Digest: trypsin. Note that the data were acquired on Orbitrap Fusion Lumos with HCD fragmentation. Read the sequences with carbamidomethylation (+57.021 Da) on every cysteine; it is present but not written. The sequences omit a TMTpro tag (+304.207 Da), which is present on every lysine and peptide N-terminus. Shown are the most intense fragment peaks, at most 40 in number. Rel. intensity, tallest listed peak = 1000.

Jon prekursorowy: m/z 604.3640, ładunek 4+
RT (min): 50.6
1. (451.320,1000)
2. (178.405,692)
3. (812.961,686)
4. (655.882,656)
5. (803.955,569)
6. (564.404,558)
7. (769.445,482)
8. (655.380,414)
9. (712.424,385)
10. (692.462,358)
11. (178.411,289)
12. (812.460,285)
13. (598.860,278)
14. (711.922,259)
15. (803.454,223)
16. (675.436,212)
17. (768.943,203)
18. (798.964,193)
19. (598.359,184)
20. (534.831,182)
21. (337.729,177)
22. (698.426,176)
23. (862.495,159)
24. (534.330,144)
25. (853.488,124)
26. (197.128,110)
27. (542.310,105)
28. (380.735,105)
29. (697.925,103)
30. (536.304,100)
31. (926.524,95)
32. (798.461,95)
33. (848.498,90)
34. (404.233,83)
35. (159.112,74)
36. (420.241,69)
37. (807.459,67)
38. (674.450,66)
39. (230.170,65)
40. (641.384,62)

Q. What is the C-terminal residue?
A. Lysine (K).

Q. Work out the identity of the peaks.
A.
| m/z | ion |
|---|---|
| 380.74 | b4^2 |
| 420.24 | b1 |
| 451.32 | y1 |
| 534.33 | b7^2 |
| 534.83 | b7^2 M+1 |
| 564.40 | y2 |
| 598.36 | b8^2 |
| 655.38 | b9^2 |
| 655.88 | b9^2 M+1 |
| 674.45 | y3-H2O |
| 675.44 | y3-NH3 |
| 692.46 | y3 |
| 711.92 | b10^2 |
| 712.42 | b10^2 M+1 |
| 768.94 | b11^2 |
| 803.45 | b12-H2O^2 |
| 812.46 | b12^2 |
| 853.49 | b13-NH3^2 |

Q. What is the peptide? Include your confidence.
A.
1. DALRPPLQNINSVQLK (prob. 0.99)

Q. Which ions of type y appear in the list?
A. y1, y2 and y3.

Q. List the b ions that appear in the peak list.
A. b1, b4, b7, b8, b9, b10, b11 and b12.

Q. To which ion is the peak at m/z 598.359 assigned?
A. The signal at m/z 598.359 corresponds to b8^2, namely the first 8 residues (DALRPPLQ), charge 2+.